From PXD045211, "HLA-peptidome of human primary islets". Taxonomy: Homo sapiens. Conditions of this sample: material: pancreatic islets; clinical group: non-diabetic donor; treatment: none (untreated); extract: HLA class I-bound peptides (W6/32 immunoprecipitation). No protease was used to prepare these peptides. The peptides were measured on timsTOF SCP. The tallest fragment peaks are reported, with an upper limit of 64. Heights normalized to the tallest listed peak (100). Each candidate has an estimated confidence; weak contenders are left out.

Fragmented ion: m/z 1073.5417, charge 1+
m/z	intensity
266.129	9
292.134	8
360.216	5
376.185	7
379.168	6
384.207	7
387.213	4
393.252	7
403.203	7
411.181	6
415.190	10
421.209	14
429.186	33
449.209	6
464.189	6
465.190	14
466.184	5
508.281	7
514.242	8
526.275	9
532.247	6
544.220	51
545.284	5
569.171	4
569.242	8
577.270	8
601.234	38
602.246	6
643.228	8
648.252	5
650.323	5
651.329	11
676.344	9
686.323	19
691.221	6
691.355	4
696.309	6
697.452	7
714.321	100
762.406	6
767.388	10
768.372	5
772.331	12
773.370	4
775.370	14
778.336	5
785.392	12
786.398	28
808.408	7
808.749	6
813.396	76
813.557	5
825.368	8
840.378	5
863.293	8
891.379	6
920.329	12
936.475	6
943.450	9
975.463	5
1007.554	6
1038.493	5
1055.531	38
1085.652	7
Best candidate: HQYDGLVEL
ID confidence: 99%
Alternatives: none in contention
Mods: none; Calculated mass: 1072.5189 Da; Error: +14.4 ppm; Bond coverage: 7 of 8; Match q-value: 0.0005; Taxon: Homo sapiens; Measured neutral mass: 1072.534 Da; Residues the ladder does not order: E8-L9
Peak assignments: 266.129 is b2 | 292.134 is int(QY) | 360.216 is y3 | 429.186 is b3 | 449.209 is int(YDGL) | 544.220 is b4 | 601.234 is b5 | 602.246 is b5 13C | 686.323 is a6 | 696.309 is b6-H2O | 714.321 is b6 | 785.392 is a7 | 808.408 is y7 | 813.396 is b7 | 936.475 is y8 | 1055.531 is prec-H2O